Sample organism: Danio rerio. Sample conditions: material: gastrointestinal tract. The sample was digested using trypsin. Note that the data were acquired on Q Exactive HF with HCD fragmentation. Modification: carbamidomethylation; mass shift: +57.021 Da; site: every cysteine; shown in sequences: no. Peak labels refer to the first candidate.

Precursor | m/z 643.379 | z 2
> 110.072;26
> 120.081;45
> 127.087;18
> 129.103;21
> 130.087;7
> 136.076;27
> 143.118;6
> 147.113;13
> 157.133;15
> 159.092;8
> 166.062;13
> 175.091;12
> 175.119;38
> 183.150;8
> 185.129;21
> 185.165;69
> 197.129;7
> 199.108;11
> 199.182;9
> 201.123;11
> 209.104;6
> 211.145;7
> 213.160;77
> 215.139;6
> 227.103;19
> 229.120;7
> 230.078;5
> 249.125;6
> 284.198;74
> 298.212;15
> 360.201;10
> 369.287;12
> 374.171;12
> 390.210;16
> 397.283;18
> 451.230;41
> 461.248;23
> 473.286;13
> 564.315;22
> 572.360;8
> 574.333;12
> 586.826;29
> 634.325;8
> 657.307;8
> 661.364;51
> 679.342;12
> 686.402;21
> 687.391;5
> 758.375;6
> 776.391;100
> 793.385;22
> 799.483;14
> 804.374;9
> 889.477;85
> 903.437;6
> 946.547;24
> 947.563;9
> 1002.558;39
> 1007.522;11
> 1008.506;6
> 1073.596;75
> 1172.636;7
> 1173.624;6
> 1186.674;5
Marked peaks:
175.119: y1
390.210: y3
461.248: y4
574.333: y5
661.364: y6
776.391: y7
889.477: y8
1002.558: y9
1073.596: y10
1186.674: y11
213.160: b2
284.198: b3
397.283: b4
758.375: y7-H2O
185.165: a2
369.287: a4
157.133: internal LA-CO
185.129: internal LA
201.123: internal SL
229.120: internal LD
298.212: internal LAL
Sequence: VLALLDSLASQR, probability 0.99
Calculated monoisotopic mass: 1284.7402 Da
Share of listed intensity explained: 57%
Bond coverage: 10 of 11
Further peaks fit a co-eluting peptide: IPEFLNVIGQR (2+), giving b2 211.145, y3 360.201, y4 473.286, y7 799.483, y8 946.547